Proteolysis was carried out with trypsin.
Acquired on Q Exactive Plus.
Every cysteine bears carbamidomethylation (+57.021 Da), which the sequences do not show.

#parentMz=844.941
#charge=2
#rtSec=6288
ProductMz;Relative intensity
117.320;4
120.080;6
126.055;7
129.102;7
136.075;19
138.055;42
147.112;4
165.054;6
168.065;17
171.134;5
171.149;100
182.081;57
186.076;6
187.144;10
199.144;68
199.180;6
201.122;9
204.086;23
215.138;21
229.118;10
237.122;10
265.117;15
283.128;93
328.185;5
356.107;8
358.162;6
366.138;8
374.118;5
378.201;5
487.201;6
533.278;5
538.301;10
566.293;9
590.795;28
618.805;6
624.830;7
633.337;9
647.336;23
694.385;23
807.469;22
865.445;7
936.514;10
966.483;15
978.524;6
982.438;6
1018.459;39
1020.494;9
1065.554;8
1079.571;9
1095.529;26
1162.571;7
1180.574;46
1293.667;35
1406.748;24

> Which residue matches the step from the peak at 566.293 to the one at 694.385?
The interval measures 128.092 and matches lysine (K), residue mass 128.095.

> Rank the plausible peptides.
VVETHKIEEDLLTY 99%

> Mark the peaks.
ion	m/z
imm(Y)	136.08
a2	171.15
y1	182.08
int. LT-CO	187.14
b2	199.14
int. VE-CO	201.12
int. LT	215.14
int. VE	229.12
y2-H2O	265.12
y2	283.13
b3	328.19
int. EED-H2O	356.11
int. EDL	358.16
int. EED	374.12
y3-H2O	378.20
int. IEED	487.20
b9^2+	533.28
b5	566.29
b10^2+	590.80
b11^2+	647.34
b6	694.39
b7	807.47
b8	936.51
b9	1065.55
b10-H2O	1162.57
b10	1180.57
b11	1293.67
b12	1406.75

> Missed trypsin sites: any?
1, namely after K6.

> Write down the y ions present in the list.
y1 and y2.

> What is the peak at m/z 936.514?
The ion b8 accounts for m/z 936.514: the first 8 residues (VVETHKIE), charge 1+.